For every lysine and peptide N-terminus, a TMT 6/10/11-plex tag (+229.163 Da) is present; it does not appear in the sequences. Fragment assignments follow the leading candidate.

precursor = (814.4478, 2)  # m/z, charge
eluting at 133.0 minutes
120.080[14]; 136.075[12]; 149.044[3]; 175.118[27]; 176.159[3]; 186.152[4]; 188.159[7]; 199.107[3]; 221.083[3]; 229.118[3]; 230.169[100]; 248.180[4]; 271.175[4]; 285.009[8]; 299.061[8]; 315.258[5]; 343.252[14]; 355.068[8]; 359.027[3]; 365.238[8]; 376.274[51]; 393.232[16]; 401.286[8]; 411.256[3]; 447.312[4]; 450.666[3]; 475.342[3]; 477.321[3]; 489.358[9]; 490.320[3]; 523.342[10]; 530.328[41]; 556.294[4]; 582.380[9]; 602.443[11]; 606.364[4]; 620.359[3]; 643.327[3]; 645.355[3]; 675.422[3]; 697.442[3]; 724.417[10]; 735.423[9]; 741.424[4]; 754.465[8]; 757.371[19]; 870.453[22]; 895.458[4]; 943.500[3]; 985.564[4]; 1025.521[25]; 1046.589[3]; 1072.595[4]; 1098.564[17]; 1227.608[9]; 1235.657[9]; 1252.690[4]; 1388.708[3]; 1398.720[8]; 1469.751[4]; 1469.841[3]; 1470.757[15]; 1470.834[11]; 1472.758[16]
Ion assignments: y1 175.12; y3 401.29; y4 530.33; y5 645.36; y8 985.56; y9 1072.60; y10 1235.66; b1 393.23; b2 556.29; b3 643.33; b4 757.37; b5 870.45; b7 1098.56; b8 1227.61; y2-NH3 271.18; a1 365.24; imm(Y) 136.08; intact tag 230.17
Top hit: YYSNLIDELLR
Probability correct: 0.99
Modified residues: only the fixed ones; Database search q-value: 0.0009; Protein: Cytosolic beta-glucosidase (Dmel\CG9701, Q9VV98); Residues the ladder does not order: none

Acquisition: Sample from Drosophila melanogaster. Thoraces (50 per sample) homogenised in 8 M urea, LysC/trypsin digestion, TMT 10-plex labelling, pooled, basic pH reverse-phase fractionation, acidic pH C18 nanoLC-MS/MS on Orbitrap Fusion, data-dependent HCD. Recorded for this sample: run type: fraction series; strain: w1118; material: thorax (skeletal muscle), male; mixed conditions: age 1 week and 8 weeks; fraction: 4. Cleavage enzyme: trypsin. Fragmentation: HCD; instrument: Orbitrap Fusion.